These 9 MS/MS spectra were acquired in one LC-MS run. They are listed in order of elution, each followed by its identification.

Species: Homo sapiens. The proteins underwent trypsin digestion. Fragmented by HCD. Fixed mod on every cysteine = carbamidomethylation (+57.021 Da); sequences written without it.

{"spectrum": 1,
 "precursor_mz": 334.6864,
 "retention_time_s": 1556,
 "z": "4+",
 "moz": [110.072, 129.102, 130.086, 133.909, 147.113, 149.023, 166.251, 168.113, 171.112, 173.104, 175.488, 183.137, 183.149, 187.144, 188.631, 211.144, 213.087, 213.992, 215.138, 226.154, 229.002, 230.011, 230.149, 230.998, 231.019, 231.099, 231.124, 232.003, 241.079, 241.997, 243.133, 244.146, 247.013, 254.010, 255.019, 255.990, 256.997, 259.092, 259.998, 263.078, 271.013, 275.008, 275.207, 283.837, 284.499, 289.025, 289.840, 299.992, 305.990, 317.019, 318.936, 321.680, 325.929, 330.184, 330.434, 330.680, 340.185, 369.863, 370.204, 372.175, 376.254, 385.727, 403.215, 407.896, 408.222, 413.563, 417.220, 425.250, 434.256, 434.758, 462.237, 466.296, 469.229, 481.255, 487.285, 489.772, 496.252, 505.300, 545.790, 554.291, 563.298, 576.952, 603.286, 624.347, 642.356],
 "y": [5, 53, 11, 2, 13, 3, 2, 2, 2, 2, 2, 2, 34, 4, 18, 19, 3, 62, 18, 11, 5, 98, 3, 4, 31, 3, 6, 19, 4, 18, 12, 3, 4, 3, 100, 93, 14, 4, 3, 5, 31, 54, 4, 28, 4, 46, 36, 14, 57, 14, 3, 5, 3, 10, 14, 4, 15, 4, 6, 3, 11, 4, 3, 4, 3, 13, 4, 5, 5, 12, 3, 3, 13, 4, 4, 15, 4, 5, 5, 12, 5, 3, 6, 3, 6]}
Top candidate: PLEEPKHETKK, 99%
PTMs: none | Elemental formula: C59H98N16O19 | Theoretical neutral mass: 1334.7194 Da
Ions assigned: immonium H at 110.072, y1-H2O at 129.102, y1-NH3 at 130.086, y1 at 147.113, a2 at 183.149, y3++ at 188.631, b2 at 211.144, y4-H2O++ at 244.146, y2 at 275.207, y7+++ at 289.840, y5++ at 321.680, prec-H2O++++ at 330.184, prec-NH3++++ at 330.434, b3 at 340.185, int. LEE at 372.175, y3 at 376.254, y6++ at 385.727, y10+++ at 413.563, y7-H2O++ at 425.250, y7++ at 434.256, b4 at 469.229, y4-H2O at 487.285, y8-H2O++ at 489.772, int. KHET at 496.252, y4 at 505.300, y9-H2O++ at 554.291, y9++ at 563.298, y5-H2O at 624.347, y5 at 642.356

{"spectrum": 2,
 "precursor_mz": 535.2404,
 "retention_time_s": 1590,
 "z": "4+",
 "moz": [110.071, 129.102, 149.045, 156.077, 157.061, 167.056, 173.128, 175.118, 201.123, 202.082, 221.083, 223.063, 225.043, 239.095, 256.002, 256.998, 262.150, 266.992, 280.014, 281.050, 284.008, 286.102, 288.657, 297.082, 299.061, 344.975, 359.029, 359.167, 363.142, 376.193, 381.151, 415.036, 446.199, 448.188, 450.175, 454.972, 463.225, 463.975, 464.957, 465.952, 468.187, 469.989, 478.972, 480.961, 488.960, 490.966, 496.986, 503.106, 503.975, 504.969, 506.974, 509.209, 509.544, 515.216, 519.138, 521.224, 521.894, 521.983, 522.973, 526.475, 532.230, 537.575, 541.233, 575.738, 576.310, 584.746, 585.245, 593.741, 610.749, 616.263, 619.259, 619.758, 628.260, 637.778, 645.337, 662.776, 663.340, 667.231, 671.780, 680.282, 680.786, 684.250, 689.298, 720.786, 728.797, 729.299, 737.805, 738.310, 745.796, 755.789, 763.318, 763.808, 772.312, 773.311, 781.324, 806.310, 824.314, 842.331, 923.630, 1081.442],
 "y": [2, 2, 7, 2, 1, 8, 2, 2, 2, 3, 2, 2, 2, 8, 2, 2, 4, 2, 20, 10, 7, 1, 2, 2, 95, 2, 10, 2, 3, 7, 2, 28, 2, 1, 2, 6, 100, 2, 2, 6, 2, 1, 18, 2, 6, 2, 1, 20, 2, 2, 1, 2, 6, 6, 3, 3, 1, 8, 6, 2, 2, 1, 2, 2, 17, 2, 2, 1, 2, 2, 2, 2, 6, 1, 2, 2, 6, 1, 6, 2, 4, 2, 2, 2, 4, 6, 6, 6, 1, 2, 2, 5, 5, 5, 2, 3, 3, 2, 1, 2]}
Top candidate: ENHSSEGTKESSSNSLSNSR isolated at M+1, 90%
PTMs: none | Elemental formula: C81H133N29O39 | Theoretical neutral mass: 2135.9315 Da
Ions assigned: immonium H at 110.071, y1 at 175.118, y2 at 262.150, y5++ at 288.657, y3-NH3 at 359.167, b3-H2O at 363.142, y3 at 376.193, b3 at 381.151, y4-NH3 at 446.199, b4-H2O at 450.175, y4 at 463.225, b4 at 468.187, b15+++ at 521.224, b10-H2O++ at 541.233, y5 at 576.310, b11-H2O++ at 584.746, b11-NH3++ at 585.245, b11++ at 593.741, b12-H2O++ at 628.260, y6-H2O at 645.337, y6 at 663.340, b6-NH3 at 667.231, b13-H2O++ at 671.780, b13++ at 680.786, b6 at 684.250, b14-H2O++ at 728.797, b14-NH3++ at 729.299, b14++ at 737.805, b14++ M+1 at 738.310, b15-H2O++ at 772.312, b15++ at 781.324, b8-H2O at 824.314, b8 at 842.331, b10-H2O at 1081.442

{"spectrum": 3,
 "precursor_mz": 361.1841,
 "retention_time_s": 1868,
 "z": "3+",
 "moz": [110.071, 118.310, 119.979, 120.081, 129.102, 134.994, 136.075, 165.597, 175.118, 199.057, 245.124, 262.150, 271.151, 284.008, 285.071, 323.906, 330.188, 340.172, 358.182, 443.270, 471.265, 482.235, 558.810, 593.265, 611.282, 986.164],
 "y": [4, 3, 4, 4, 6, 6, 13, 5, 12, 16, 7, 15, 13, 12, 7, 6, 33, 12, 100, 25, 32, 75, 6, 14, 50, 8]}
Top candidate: RNSLEGYSR, 99%
PTMs: none | Elemental formula: C44H72N16O16 | Theoretical neutral mass: 1080.5312 Da
Ions assigned: immonium Y at 136.075, y1 at 175.118, y2-NH3 at 245.124, y2 at 262.150, b2 at 271.151, a3 at 330.188, b3-H2O at 340.172, b3 at 358.182, a4 at 443.270, b4 at 471.265, y4 at 482.235, y5-H2O at 593.265, y5 at 611.282

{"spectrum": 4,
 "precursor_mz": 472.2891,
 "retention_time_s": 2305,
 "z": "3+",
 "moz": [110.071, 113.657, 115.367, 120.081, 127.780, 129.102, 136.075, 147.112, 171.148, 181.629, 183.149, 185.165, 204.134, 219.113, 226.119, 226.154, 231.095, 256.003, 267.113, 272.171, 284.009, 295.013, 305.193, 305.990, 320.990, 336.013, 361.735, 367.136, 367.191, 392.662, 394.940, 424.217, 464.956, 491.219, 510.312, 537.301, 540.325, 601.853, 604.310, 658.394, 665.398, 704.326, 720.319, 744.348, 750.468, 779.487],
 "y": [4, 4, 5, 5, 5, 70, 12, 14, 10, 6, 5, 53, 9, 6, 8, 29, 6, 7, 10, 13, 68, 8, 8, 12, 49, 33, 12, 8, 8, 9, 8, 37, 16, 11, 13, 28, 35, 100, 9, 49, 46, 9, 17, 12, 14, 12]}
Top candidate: VIGRNPIKIGYGK, 99%
PTMs: none | Elemental formula: C65H111N19O16 | Theoretical neutral mass: 1413.8456 Da
Ions assigned: y1-H2O at 129.102, immonium Y at 136.075, y1 at 147.112, a2 at 185.165, y2 at 204.134, y4 at 424.217, y5 at 537.301, b5 at 540.325, y11++ at 601.853, y12++ at 658.394, y6 at 665.398, b7 at 750.468

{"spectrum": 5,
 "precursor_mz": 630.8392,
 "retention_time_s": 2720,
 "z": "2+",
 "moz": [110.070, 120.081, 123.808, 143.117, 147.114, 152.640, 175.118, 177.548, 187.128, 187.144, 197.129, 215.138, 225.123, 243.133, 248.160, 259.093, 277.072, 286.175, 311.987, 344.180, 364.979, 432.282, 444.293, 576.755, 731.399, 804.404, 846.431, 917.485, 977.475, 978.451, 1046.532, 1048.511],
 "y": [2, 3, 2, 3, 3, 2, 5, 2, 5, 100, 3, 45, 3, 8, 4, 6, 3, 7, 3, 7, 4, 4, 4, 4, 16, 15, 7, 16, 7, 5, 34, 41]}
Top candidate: TIQ[Deamidated]LNEEALTK, 99%
PTMs: deamidation on Q3 | Elemental formula: C54H93N13O21 | Theoretical neutral mass: 1259.6609 Da
Ions assigned: y1 at 147.114, a2 at 187.144, b2-H2O at 197.129, b2 at 215.138, int. IQ[Deamidated] at 243.133, y2 at 248.160, int. EE at 259.093, int. ALT at 286.175, b3 at 344.180, y4 at 432.282, y7 at 804.404, y8 at 917.485, y9 at 1046.532

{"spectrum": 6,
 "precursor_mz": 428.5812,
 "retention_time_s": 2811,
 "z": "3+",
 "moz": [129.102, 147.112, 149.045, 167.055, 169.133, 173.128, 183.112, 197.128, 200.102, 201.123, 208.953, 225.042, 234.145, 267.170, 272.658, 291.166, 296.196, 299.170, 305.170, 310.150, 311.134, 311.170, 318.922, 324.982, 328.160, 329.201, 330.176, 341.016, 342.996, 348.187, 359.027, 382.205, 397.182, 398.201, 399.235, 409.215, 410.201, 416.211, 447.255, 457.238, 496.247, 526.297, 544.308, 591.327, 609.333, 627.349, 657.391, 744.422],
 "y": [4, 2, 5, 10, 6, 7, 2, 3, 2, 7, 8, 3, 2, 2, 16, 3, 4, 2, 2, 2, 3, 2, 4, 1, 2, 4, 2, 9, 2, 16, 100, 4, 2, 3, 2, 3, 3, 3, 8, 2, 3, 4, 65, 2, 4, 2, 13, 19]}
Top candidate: QAAGVISLPVGGSK, 99%
PTMs: none | Elemental formula: C56H98N16O18 | Theoretical neutral mass: 1282.7245 Da
Ions assigned: y1-H2O at 129.102, y1 at 147.112, int. PV-CO at 169.133, int. IS-CO at 173.128, int. IS-H2O at 183.112, int. PV at 197.128, b2 at 200.102, int. IS at 201.123, y2 at 234.145, y6++ at 272.658, y3 at 291.166, int. AAGV at 299.170, b4-H2O at 310.150, b4-NH3 at 311.134, int. PVGG at 311.170, b4 at 328.160, y7++ at 329.201, y4-H2O at 330.176, y4 at 348.187, int. PVGGS at 398.201, b5-H2O at 409.215, b5-NH3 at 410.201, y5 at 447.255, y6-H2O at 526.297, y6 at 544.308, b7-H2O at 609.333, b7 at 627.349, y7 at 657.391, y8 at 744.422

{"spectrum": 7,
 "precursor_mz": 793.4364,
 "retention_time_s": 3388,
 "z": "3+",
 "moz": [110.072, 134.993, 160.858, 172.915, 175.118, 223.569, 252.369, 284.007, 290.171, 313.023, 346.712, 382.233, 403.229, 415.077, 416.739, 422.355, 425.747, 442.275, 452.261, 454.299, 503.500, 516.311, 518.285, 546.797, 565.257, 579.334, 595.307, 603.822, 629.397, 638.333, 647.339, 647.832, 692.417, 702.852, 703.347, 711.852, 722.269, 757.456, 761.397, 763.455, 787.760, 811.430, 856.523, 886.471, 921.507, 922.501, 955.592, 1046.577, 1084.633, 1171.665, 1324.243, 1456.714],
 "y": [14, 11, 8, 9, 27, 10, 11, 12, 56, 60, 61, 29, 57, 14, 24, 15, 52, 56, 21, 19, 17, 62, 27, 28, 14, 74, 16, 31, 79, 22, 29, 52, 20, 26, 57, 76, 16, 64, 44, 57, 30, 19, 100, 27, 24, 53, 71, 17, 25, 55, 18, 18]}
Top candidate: RTALHLASANGNSEVVQLLLDR isolated at M+1, 90%
PTMs: none | Elemental formula: C101H173N33O33 | Theoretical neutral mass: 2376.2874 Da
Ions assigned: immonium H at 110.072, y1 at 175.118, b5++ at 290.171, b6++ at 346.712, b7++ at 382.233, y3 at 403.229, b8-H2O++ at 416.739, b8++ at 425.747, b4 at 442.275, b9-H2O++ at 452.261, int. VQLL at 454.299, y4 at 516.311, b10++ at 518.285, b11++ at 546.797, b5 at 579.334, b12-NH3++ at 595.307, b12++ at 603.822, y5 at 629.397, b13-H2O++ at 638.333, b13++ at 647.339, b6 at 692.417, b14-H2O++ at 702.852, b14-NH3++ at 703.347, b14++ at 711.852, y6 at 757.456, b15++ at 761.397, b7 at 763.455, y7 at 856.523, y8 at 955.592, y9 at 1084.633, y10 at 1171.665

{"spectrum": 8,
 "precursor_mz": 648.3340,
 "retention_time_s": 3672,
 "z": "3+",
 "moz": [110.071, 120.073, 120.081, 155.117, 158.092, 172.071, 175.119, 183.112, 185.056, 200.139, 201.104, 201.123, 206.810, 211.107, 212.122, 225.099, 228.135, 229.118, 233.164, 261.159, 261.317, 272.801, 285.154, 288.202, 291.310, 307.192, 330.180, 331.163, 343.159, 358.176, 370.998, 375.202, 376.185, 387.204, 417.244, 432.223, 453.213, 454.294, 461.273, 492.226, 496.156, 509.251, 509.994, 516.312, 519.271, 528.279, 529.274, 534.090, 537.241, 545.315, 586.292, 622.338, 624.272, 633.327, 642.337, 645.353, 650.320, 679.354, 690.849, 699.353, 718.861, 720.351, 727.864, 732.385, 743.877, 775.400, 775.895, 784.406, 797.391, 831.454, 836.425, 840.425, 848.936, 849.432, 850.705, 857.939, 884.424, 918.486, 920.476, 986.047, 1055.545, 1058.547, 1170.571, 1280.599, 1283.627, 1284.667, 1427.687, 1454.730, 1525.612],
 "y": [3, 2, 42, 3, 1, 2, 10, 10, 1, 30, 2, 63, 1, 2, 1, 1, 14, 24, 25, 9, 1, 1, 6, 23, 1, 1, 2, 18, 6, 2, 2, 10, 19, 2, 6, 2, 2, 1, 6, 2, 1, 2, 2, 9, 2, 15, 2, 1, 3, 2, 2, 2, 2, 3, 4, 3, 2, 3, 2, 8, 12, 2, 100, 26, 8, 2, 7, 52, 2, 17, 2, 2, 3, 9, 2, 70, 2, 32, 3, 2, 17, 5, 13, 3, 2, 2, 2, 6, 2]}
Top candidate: N[Deamidated]LFIGNLDHSVSEVELR, 95%
PTMs: deamidation on N1 | Elemental formula: C85H135N23O29 | Theoretical neutral mass: 1941.9796 Da
Ions assigned: immonium H at 110.071, immonium F at 120.081, y1-NH3 at 158.092, int. GN at 172.071, y1 at 175.119, int. NL-CO at 200.139, a2 at 201.123, b2-H2O at 211.107, int. HS at 225.099, int. NL at 228.135, b2 at 229.118, int. LF-CO at 233.164, int. LF at 261.159, int. IGN at 285.154, y2 at 288.202, int. NLD at 343.159, b3-H2O at 358.176, b3 at 376.185, y3 at 417.244, int. FIGN at 432.223, y4 at 516.312, y9-H2O++ at 519.271, y9++ at 528.279, y11-H2O++ at 633.327, y11++ at 642.337, y5 at 645.353, y12++ at 699.353, y13-H2O++ at 718.861, y13++ at 727.864, y6 at 732.385, y14-H2O++ at 775.400, y14-NH3++ at 775.895, y14++ at 784.406, y7 at 831.454, y15-H2O++ at 848.936, y15-NH3++ at 849.432, y15++ at 857.939, y8 at 918.486, y9 at 1055.545, y10 at 1170.571, b13 at 1427.687, y13 at 1454.730

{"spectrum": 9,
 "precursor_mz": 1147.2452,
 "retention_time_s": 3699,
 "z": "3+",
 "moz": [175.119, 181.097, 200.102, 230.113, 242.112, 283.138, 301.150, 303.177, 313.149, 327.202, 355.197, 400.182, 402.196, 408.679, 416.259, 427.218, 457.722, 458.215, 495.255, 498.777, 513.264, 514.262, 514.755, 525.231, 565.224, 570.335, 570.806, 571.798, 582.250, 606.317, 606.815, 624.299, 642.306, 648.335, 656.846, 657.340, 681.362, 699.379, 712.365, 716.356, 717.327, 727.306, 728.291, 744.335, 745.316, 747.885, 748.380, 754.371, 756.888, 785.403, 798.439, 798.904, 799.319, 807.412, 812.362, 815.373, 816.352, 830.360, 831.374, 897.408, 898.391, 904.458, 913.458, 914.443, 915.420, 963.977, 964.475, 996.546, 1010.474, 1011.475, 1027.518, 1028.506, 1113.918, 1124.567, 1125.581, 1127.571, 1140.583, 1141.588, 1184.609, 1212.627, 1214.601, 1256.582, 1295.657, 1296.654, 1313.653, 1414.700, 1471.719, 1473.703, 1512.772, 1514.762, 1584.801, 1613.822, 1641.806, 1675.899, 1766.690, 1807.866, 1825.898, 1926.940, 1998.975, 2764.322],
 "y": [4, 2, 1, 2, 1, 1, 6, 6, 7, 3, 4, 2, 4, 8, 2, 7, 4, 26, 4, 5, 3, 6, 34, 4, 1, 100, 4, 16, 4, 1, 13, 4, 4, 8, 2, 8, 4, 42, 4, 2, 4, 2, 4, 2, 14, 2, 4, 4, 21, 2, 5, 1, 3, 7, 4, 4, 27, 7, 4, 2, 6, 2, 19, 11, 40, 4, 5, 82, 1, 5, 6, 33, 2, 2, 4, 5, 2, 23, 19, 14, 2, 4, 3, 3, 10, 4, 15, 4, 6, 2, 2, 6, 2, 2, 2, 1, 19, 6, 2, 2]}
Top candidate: [Acetyl]-QGSPNGYAVLLATQATPSGLGTEGMPTVEPGLQR, 99%
PTMs: acetylation on the N-terminus | Elemental formula: C148H239N41O51S | Theoretical neutral mass: 3438.7089 Da
Ions assigned: y1 at 175.119, a2 at 200.102, int. TQ at 230.113, int. GSP at 242.112, int. ATQ-H2O at 283.138, int. ATQ at 301.150, y2 at 303.177, int. PSGL at 355.197, int. TQAT at 402.196, y3 at 416.259, int. PTVE at 427.218, y9++ at 498.777, int. PSGLGT at 513.264, y5 at 570.335, y6-H2O at 681.362, y6 at 699.379, b7-H2O at 728.291, y7 at 798.439, b9-H2O at 898.391, y18-H2O++ at 904.458, y18++ at 913.458, y19++ at 963.977, y19++ M+1 at 964.475, y9 at 996.546, b10-H2O at 1011.475, b11-H2O at 1124.567, y10 at 1127.571, y23-H2O++ at 1140.583, y11 at 1184.609, y12-H2O at 1295.657, b13-H2O at 1296.654, y12 at 1313.653, y13 at 1414.700, y14 at 1471.719, y30++ at 1514.762, y15 at 1584.801, y16 at 1641.806, y18 at 1825.898, y19 at 1926.940